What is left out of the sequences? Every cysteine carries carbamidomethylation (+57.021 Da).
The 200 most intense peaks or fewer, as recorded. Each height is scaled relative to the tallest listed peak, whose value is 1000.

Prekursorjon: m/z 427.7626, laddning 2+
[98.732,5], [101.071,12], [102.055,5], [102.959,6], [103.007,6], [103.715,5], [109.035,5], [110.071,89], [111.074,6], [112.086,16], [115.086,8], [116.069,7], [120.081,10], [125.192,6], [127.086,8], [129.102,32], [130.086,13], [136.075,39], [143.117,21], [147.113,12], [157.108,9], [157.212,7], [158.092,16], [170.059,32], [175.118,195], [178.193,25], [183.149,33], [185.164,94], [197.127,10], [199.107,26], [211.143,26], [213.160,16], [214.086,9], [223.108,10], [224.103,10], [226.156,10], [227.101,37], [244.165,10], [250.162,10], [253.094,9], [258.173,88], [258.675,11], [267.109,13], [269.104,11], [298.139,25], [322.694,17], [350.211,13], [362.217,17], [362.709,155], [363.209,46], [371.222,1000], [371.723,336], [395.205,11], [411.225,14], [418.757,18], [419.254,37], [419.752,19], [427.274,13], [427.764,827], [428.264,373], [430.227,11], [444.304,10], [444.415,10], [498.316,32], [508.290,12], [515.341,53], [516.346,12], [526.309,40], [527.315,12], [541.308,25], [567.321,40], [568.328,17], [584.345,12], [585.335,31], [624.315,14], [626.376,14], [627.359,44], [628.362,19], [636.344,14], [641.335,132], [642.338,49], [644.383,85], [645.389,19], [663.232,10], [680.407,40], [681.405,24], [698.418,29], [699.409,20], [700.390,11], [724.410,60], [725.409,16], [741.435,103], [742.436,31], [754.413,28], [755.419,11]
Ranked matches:
1. IPEAIRR [70%]
2. IPEALRR [30%]
Fragment annotation (top candidate): 102.055 (imm(E)), 112.086 (imm(R-NH3)), 157.108 (y1-H2O), 158.092 (y1-NH3), 175.118 (y1), 183.149 (a2), 199.107 (int(PE-CO)), 211.143 (b2), 227.101 (int(PE)), 258.173 (y4++), 258.675 (y4++ isotope), 298.139 (int(PEA)), 322.694 (y5++), 362.217 (y6-H2O++), 362.709 (y6-NH3++), 363.209 (y6-NH3++ isotope), 371.222 (y6++), 371.723 (y6++ isotope), 411.225 (b4), 418.757 (prec-H2O++), 419.254 (prec-NH3++), 419.752 (prec-NH3++ isotope), 427.764 (prec++), 428.264 (prec++ isotope), 444.304 (y3), 498.316 (y4-NH3), 515.341 (y4), 516.346 (y4 isotope), 567.321 (int(PEAIR)), 568.328 (int(PEAIR) isotope), 626.376 (y5-H2O), 627.359 (y5-NH3), 628.362 (y5-NH3 isotope), 644.383 (y5), 645.389 (y5 isotope), 680.407 (b6), 681.405 (b6 isotope), 724.410 (y6-NH3), 725.409 (y6-NH3 isotope), 741.435 (y6), 742.436 (y6 isotope)

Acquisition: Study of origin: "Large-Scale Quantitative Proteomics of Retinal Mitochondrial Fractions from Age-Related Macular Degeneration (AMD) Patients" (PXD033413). This one is from Homo sapiens. Sample conditions: material: retinal pigment epithelium, organelle-enriched fraction; clinical group: no AMD (Minnesota Grading System stage 1). The digesting enzyme was trypsin. What were the spectra measured on? Orbitrap Fusion Lumos.